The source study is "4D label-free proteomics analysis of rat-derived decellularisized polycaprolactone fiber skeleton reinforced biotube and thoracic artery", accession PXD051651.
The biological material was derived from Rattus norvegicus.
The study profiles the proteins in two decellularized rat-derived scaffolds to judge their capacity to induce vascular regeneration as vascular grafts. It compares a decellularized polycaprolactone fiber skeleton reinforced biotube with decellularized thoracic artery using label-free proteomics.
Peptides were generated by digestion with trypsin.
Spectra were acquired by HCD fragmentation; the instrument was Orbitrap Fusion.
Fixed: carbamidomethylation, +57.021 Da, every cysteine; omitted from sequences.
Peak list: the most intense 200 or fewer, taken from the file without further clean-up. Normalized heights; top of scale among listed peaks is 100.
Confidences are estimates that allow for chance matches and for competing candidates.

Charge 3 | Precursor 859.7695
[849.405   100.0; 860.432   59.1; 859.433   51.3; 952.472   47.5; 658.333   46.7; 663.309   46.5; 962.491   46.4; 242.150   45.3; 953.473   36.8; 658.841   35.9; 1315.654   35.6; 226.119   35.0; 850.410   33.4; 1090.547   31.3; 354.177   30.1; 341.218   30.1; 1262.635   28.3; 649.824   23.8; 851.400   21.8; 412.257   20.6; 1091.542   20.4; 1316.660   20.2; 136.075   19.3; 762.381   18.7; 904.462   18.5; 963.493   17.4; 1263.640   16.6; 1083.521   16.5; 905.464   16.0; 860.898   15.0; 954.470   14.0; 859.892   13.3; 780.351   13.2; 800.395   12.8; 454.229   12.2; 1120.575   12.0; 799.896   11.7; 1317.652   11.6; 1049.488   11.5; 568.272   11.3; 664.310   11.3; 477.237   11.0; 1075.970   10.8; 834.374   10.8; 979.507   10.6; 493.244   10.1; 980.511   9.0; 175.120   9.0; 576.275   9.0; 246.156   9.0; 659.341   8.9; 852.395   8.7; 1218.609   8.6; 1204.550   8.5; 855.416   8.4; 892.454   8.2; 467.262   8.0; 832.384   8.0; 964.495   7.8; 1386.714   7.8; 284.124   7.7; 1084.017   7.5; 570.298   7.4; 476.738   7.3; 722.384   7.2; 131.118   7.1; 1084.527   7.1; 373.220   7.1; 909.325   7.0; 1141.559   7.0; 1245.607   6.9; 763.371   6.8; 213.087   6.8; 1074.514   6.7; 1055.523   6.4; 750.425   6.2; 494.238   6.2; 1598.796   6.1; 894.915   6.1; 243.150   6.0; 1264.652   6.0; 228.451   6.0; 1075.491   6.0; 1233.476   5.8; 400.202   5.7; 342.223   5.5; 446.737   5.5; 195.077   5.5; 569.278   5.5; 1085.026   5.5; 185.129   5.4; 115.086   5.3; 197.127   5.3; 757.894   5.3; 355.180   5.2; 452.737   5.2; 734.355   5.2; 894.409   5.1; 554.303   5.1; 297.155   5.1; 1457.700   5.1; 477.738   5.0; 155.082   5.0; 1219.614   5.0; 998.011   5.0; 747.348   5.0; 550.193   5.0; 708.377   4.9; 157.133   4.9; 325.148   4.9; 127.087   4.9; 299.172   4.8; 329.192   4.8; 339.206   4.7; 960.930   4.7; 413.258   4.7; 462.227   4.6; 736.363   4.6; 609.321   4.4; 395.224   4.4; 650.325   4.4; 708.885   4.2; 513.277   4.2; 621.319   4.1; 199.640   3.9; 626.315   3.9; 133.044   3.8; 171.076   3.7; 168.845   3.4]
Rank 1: IQVAPQLDNPDAPQQISVSNSEAR 99%
Modified residues: none
Monoisotopic mass: 2576.2831 Da
Precursor mass error: +1.4 ppm
Intensity explained: 56%
Bonds covered: 16 of 23
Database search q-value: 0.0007
Measured neutral mass: 2576.287 Da
Residues whose order the peaks leave open: I1-Q2, P5-N9, P10-D11, S21-E22
Ions assigned: 849.405 y8 | 658.333 y12++ | 663.309 y6 | 962.491 y9 | 242.150 b2 | 1315.654 y12 | 226.119 PQ internal | 850.410 y8 isotope | 1090.547 y10 | 354.177 PQQ internal | 341.218 b3 | 1262.635 b12 | 649.824 y12-NH3++ | 412.257 b4 | 1091.542 y10 isotope | 1316.660 y12 isotope | 762.381 y7 | 963.493 y9 isotope | 1263.640 b12 isotope | 1083.521 y20++ | 800.395 y15++ isotope | 454.229 PQLD internal | 799.896 y15++ | 1317.652 y12 2nd isotope | 568.272 PQLDN internal | 664.310 y6 isotope | 979.507 b9 | 980.511 b9 isotope | 175.120 y1 | 576.275 y5 | 246.156 y2 | 1218.609 y11 | 467.262 PQQI internal | 832.384 y8-NH3 | 964.495 y9 2nd isotope | 1386.714 y13 | 284.124 PDA internal | 1084.017 y20++ isotope | 1084.527 y20++ 2nd isotope | 1245.607 b12-NH3 | 213.087 PD internal | 1074.514 y20-H2O++ | 1598.796 y15 | 1264.652 b12 2nd isotope | 342.223 b3 isotope | 569.278 PQLDN internal isotope | 1085.026 y20++ 3rd isotope | 355.180 PQQ internal isotope | 297.155 APQ internal | 1219.614 y11 isotope | 299.172 QVA internal | 413.258 b4 isotope | 462.227 y4 | 395.224 b4-NH3 | 650.325 y12-NH3++ isotope